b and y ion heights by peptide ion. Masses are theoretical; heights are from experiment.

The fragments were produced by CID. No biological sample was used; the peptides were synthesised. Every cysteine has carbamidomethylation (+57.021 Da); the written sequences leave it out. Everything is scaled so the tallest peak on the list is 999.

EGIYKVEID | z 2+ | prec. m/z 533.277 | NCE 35
187.0713 55 b2
247.1288 888 y2
300.1554 222 b3
376.1714 278 y3
383.7027 111 y6 2+
440.2448 222 y7 2+
463.2187 166 b4
466.7580 833 b8 2+
468.7555 111 y8 2+
475.2399 444 y4
603.3348 999 y5
690.3821 111 b6
766.3981 999 y6
819.4247 278 b7
879.4822 55 y7
932.5088 166 b8
936.5037 111 y8

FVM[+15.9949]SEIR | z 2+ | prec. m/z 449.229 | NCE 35
175.1190 30 y1
247.1441 290 b2
288.2030 180 y2
326.1602 90 y5 2+
375.6944 100 y6 2+
394.1795 200 b3
417.2456 100 y3
504.2776 320 y4
610.2542 50 b5
651.3130 999 y5
723.3382 20 b6
750.3815 30 y6

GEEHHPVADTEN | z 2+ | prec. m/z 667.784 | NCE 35
262.1034 20 y2
316.1139 10 b3
363.1510 50 y3
393.6801 20 b7 2+
429.1987 70 b8 2+
453.1729 20 b4
478.1780 50 y4
486.7121 30 b9 2+
510.2307 20 y9 2+
537.2360 110 b10 2+
549.2151 100 y5
574.7520 120 y10 2+
590.2318 350 b5
601.7573 999 b11 2+
639.2733 20 y11 2+
648.2835 60 y6
687.2845 30 b6
745.3363 200 y7
786.3529 330 b7
857.3900 200 b8
882.3952 30 y8
972.4170 180 b9
1073.4647 60 b10
1202.5072 50 b11

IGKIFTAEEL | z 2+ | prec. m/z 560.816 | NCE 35
171.1128 10 b2
261.1445 170 y2
299.2078 170 b3
390.1871 110 y3
412.2918 220 b4
430.7475 270 b8 2+
461.2242 150 y4
475.7633 30 y8 2+
495.2687 999 b9 2+
504.2740 70 y9 2+
660.4079 280 b6
709.3403 210 y6
731.4450 330 b7
822.4244 130 y7
860.4876 659 b8
950.5193 90 y8
989.5302 360 b9
1007.5408 160 y9

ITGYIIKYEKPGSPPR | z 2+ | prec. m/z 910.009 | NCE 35
272.1605 10 b3
369.2245 110 y3
435.2238 230 b4
456.2565 20 y4
513.2780 40 y5
515.7695 20 y9 2+
548.3079 190 b5
579.8170 80 y10 2+
610.3307 849 y6
636.3589 90 y11 2+
661.3920 120 b6
692.9010 90 y12 2+
725.9006 10 b13 2+
738.4257 509 y7
774.4327 40 y13 2+
789.4869 100 b7
802.9434 270 y14 2+
822.9534 50 b15 2+
853.4672 250 y15 2+
867.4683 430 y8
952.5502 200 b8
1030.5316 999 y9
1081.5928 360 b9
1158.6266 619 y10
1209.6877 270 b10
1271.7107 410 y11
1306.7406 20 b11
1384.7947 110 y12
1450.7941 150 b13
1547.8468 40 b14
1604.8795 20 y14
1644.8995 20 b15

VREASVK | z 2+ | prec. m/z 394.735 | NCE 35
147.1128 280 y1
228.6319 20 b4 2+
246.1812 60 y2
256.1768 30 b2
272.1479 20 b5 2+
333.2133 30 y3
345.2007 20 y6 2+
385.2194 639 b3
404.2504 70 y4
456.2565 50 b4
533.2930 70 y5
543.2885 280 b5
642.3569 999 b6

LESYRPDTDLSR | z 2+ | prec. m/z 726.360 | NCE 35
243.1339 20 b2
262.1510 20 y2
330.1660 30 b3
373.6952 10 b6 2+
375.2350 659 y3
480.2489 20 y8 2+
490.2620 30 y4
539.2460 20 b9 2+
561.7805 20 y9 2+
591.3097 749 y5
595.7880 10 b10 2+
605.2966 999 y10 2+
639.3041 20 b11 2+
649.3304 200 b5
669.8179 30 y11 2+
706.3366 30 y6
803.3893 480 y7
861.4101 799 b7
962.4578 20 b8
1077.4847 889 b9
1190.5688 70 b10
1209.5858 10 y10
1277.6008 70 b11

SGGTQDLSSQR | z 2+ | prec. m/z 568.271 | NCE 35
175.1190 60 y1
303.1775 180 y2
353.1799 40 y6 2+
390.2096 460 y3
417.2092 40 y7 2+
431.1885 120 b5
467.7331 100 y8 2+
477.2416 999 y4
496.2438 180 y9 2+
524.7545 80 y10 2+
546.2155 519 b6
590.3256 360 y5
659.2995 260 b7
705.3526 659 y6
746.3315 160 b8
833.4112 460 y7
934.4589 60 y8
961.4221 100 b10
991.4803 20 y9

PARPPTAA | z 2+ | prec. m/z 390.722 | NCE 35
161.0921 170 y2
169.0972 70 b2
260.1555 30 b5 2+
262.1397 20 y3
310.6794 360 b6 2+
325.1983 340 b3
342.1954 10 y7 2+
346.1979 999 b7 2+
359.1925 50 y4
422.2510 20 b4
456.2453 330 y5
519.3038 40 b5
612.3464 220 y6
620.3515 350 b6
683.3835 150 y7
691.3886 220 b7

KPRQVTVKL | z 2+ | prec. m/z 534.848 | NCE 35
260.1969 130 y2
344.2236 30 y6 2+
355.7190 20 b6 2+
359.2653 30 y3
382.2561 20 b3
405.2532 220 b7 2+
460.3130 210 y4
469.3007 999 b8 2+
470.8005 80 y8 2+
510.3147 20 b4
609.3831 50 b5
687.4399 10 y6
710.4308 60 b6
809.4992 470 b7
843.5411 20 y7
940.5938 30 y8

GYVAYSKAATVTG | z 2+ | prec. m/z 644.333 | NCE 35
221.0921 40 b2
276.1554 60 y3
320.1605 100 b3
377.2031 190 y4
385.1976 10 b7 2+
391.1976 90 b4
448.2402 40 y5
449.2375 20 y9 2+
456.2347 20 b9 2+
506.7585 60 b10 2+
519.2773 40 y6
534.2902 60 y11 2+
554.2609 170 b5
556.2928 330 b11 2+
606.8166 999 b12 2+
615.8219 10 y12 2+
734.4043 180 y8
769.3879 60 b7
840.4250 70 b8
897.4677 220 y9
911.4622 689 b9
968.5048 150 y10
1012.5098 220 b10
1067.5731 30 y11
1111.5782 500 b11